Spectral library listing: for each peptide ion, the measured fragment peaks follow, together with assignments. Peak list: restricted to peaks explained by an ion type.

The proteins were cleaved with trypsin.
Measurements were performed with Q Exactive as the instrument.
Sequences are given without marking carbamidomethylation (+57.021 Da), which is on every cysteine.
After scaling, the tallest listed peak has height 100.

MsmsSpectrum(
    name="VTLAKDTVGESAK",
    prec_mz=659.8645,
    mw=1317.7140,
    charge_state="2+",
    ions=[(147.11,20.9,"y1"),(173.13,17.0,"a2"),(183.11,11.3,"b2-H2O"),(200.14,16.3,"y2-H2O"),(201.12,21.5,"b2"),(218.15,4.8,"y2"),(296.20,44.3,"b3-H2O"),(305.18,20.0,"y3"),(314.21,10.4,"b3"),(385.24,4.7,"b4"),(491.25,11.1,"y5"),(503.26,9.6,"y10++"),(559.80,20.8,"y11++"),(610.33,25.0,"y12++"),(691.36,36.6,"y7"),(806.38,100.0,"y8"),(934.48,44.3,"y9"),(1005.52,32.5,"y10")]
)
Posterior probability: 99%

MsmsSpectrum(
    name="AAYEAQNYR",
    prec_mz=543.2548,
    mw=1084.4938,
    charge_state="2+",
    ions=[(143.08,5.6,"b2"),(175.12,28.0,"y1"),(265.12,33.5,"int(YE-CO)"),(293.11,30.3,"int(YE)"),(338.18,2.6,"y2"),(452.22,15.9,"y3"),(580.28,28.4,"y4"),(651.32,100.0,"y5"),(780.36,73.8,"y6"),(943.42,34.4,"y7")]
)
Posterior probability: 99%